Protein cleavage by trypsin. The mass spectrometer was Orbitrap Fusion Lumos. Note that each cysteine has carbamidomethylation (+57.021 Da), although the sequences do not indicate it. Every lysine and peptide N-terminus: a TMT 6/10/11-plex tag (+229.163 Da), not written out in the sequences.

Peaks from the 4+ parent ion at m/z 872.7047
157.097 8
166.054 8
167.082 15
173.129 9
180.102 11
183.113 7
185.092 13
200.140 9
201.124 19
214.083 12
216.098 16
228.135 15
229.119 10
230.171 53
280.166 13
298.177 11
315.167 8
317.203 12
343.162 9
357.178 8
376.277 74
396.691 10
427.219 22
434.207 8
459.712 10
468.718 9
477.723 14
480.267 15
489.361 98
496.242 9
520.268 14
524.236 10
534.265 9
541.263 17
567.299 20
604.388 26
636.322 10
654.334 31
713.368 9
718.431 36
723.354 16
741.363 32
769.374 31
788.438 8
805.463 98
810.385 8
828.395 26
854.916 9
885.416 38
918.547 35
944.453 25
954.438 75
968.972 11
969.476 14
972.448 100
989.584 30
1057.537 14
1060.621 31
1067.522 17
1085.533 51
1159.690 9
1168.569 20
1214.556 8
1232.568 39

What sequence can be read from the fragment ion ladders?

The precursor m/z of 872.7047 at charge 4+ translates to a neutral mass of 3486.790 Da.

In the y series, reading runs from the C-terminus and begins at water plus a proton (19.018):
y1 376.277: +357.259 = K(+229.16)
y2 489.361: +113.084 = L/I
y3 604.388: +115.027 = D
y4 718.431: +114.043 = N
y5 805.463: +87.032 = S
y6 918.547: +113.084 = L/I
y7 989.584: +71.037 = A
y8 1060.621: +71.037 = A
y9 1159.690: +99.069 = V
Difference between MH+ and the last y ion: 2328.11 = unidentified residues

b ions read from the N-terminal end; the starting point is a proton (1.007):
b1 317.203: +316.196 = S with the terminal +229.16
b2 480.267: +163.064 = Y
b3 567.299: +87.032 = S
b4 654.334: +87.035 = S
b5 741.363: +87.029 = S
b6 828.395: +87.032 = S
b7 885.416: +57.021 = G
b8 972.448: +87.032 = S
b9 1085.533: +113.085 = L/I
b10 1232.568: +147.035 = M(+15.99)

Between the cleavages of b 1232.568 and y 1159.690, by the precursor mass: 1096.55 = unidentified residues

These singly charged ions give only part of the sequence: SYSSSSGSLM(+15.99){1096.55}VAALSNDLK. Mass does not tell L from I, so L stands for either.

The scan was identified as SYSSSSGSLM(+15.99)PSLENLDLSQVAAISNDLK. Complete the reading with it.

PSLENLDLSQ accounts for the 1096.55 gap (calc. 1096.540).
Peptide mass: 3486.781 Da (calculated).

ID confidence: firm
Peak annotations: y1 at 376.277; y2 at 489.361; y3 at 604.388; y4 at 718.431; y5 at 805.463; y6 at 918.547; y7 at 989.584; y8 at 1060.621; y9 at 1159.690; b1 at 317.203; b2 at 480.267; b3 at 567.299; b4 at 654.334; b5 at 741.363; b6 at 828.395; b7 at 885.416; b8 at 972.448; b9 at 1085.533; b10 at 1232.568; y5-NH3 at 788.438; b4-H2O at 636.322; b5-H2O at 723.354; b6-H2O at 810.385; b8-H2O at 954.438; b9-H2O at 1067.522; b10-CH4SO at 1168.569; b10-H2O at 1214.556; a5 at 713.368; a8 at 944.453; a9 at 1057.537; internal PS-CO at 157.097; internal PS-H2O at 167.082; internal SL-CO at 173.129; internal SL-H2O at 183.113; internal PS at 185.092; internal NL-CO at 200.140; internal SL at 201.124; internal SQ at 216.098; internal NL at 228.135; internal LD at 229.119; internal PSL-H2O at 280.166; internal PSL at 298.177; internal SQV at 315.167; internal NLD at 343.162; internal LEN at 357.178; internal PSLE at 427.219; internal PSLEN at 541.263; intact tag at 230.171